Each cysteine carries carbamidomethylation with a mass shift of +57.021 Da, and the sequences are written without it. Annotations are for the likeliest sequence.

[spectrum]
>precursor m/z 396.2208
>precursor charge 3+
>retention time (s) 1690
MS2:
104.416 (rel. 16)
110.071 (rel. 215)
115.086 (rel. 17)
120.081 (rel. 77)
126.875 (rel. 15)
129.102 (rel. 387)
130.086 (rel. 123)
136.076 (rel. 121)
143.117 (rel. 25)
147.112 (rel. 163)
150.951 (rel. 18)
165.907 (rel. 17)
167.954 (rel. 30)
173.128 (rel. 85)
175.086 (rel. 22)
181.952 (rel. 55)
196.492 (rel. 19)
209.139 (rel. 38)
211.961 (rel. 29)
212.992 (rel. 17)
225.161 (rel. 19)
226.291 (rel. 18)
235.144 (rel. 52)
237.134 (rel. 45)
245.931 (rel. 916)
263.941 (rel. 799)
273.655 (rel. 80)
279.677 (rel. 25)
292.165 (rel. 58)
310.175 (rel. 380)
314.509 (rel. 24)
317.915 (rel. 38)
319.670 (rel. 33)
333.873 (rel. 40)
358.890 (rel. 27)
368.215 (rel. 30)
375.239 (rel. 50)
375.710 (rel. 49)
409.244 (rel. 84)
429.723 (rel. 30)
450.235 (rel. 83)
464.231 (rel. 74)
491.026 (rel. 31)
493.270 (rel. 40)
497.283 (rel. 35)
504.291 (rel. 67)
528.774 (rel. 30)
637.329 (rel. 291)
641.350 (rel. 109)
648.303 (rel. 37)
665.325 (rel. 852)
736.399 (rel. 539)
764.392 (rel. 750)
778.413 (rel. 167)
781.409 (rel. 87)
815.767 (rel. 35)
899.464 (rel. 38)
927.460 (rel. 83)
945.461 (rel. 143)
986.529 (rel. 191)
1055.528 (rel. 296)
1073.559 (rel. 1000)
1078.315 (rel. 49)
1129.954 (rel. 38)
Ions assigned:
m/z 147.112: y1 +K
m/z 310.175: y2 +Y
m/z 409.244: y3 +V
m/z 273.655: y4^2 +H
m/z 986.529: y7 +FRH
m/z 1073.559: y8 +S
m/z 504.291: b4
m/z 641.350: b5 +H
m/z 778.413: b6 +H
m/z 129.102: y1-18
m/z 130.086: y1-17
m/z 292.165: y2-18
m/z 528.774: y8-17^2
m/z 173.128: a2
m/z 110.071: imm(H)
m/z 120.081: imm(F)
m/z 136.076: imm(Y)
Sequence: ISFRHHVYK, firm, 99%
PTMs: none; Theoretical neutral mass: 1185.6407 Da; Mass error: -0.1 ppm; Explained intensity: 36%; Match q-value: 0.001; Neutral mass: 1185.641 Da; Residues the ladder does not order: F3-R4

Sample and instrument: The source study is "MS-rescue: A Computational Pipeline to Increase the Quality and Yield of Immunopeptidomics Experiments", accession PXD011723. The sample was taken from Homo sapiens. Take into account that no protease digestion was applied to these peptides. Mass spectrometer used: Orbitrap Fusion Lumos.